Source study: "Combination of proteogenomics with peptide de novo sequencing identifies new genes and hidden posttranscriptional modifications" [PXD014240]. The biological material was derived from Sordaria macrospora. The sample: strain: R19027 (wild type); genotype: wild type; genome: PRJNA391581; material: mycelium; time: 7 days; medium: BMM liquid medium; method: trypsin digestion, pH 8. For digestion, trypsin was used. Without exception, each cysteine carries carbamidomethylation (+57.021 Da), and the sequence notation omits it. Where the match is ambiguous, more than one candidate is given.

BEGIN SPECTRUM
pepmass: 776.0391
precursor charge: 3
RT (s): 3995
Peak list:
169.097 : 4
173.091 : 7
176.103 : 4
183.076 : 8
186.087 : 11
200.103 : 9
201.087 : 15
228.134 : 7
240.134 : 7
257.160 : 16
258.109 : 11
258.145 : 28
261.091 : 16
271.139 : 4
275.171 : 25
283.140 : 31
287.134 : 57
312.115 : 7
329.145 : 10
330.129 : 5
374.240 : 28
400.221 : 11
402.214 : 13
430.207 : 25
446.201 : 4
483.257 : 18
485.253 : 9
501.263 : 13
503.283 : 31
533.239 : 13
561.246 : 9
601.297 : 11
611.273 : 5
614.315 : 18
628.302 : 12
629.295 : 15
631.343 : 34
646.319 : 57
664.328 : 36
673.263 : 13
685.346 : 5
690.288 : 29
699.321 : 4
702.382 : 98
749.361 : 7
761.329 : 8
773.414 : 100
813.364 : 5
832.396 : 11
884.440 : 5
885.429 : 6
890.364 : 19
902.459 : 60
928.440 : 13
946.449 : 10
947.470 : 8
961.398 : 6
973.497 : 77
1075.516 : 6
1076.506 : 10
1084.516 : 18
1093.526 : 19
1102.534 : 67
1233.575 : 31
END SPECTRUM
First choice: TGQLTYPANFMEAEAAQEVQK (99%)
Formula: C101H156N26O35S
Calculated mass: 2325.0947 Da
Precursor mass error: +0.3 ppm
Share of listed intensity explained: 86%
Precursor neutral mass: 2325.095 Da
Residues the ladder does not order: T1-G2, P7-N9, Q20-K21
What each peak is: 773.414 y7, 702.382 y6, 973.497 y9, 1102.534 y10, 902.459 y8, 287.134 b3, 646.319 b6-H2O, 664.328 b6, 631.343 y5, 503.283 y4, 283.140 internal PAN, 1233.575 y11, 690.288 internal PANFME, 258.145 y2-NH3, 374.240 y3, 275.171 y2, 430.207 internal PANF, 1093.526 b10, 1084.516 y19^2+, 483.257 b5-H2O, 614.315 y5-NH3, 257.160 y2-H2O, 261.091 internal ME, 201.087 internal EA, 501.263 b5, 928.440 b9-H2O, 186.087 internal GQ, 400.221 b4, 258.109 internal QE, 1076.506 b10-NH3, 329.145 internal AQE, 946.449 b9, 561.246 internal PANFM, 200.103 internal AQ, 183.076 internal EA-H2O, 173.091 internal EA-CO, 228.134 internal VQ, 1075.516 b10-H2O, 885.429 y8-NH3, 884.440 y8-H2O, 330.129 internal EAE, 685.346 y6-NH3, 271.139 internal AAQ, 169.097 internal PA, 446.201 internal YPAN